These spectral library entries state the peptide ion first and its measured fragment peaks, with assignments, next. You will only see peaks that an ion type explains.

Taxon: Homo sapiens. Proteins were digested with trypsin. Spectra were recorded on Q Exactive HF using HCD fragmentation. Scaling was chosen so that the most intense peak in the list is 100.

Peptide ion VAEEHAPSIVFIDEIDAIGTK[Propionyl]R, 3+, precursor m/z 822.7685
175.119[21.00] [y1]
229.118[7.84] [internal ID]
233.166[10.72] [internal FI-CO]
245.077[15.30] [internal DE]
247.144[5.97] [internal VF]
261.160[5.20] [internal FI]
300.156[6.02] [b3]
358.162[12.94] [internal IDE]
359.242[6.94] [y2]
376.188[17.10] [internal FID]
460.290[19.93] [y3]
467.735[11.54] [b9++]
473.188[6.60] [internal DEID]
499.298[5.65] [y4-H2O]
505.232[6.99] [internal FIDE]
517.313[100.00] [y4]
566.254[7.27] [b5]
590.806[16.49] [b11++]
630.395[45.63] [y5]
637.294[40.72] [b6]
701.432[49.41] [y6]
704.863[8.36] [b13++]
769.376[6.51] [b14++]
816.459[97.41] [y7]
916.453[11.41] [b9-H2O]
929.544[33.01] [y8]
934.465[44.24] [b9]
1033.538[78.76] [b10]
1040.569[5.14] [y9-H2O]
1058.585[21.58] [y9]
1173.616[47.24] [y10]
1180.606[45.41] [b11]
1286.700[14.67] [y11]
1293.689[12.88] [b12]
1408.719[6.19] [b13]
1433.771[7.76] [y12]
1537.759[10.42] [b14]
Chance of being right: 90%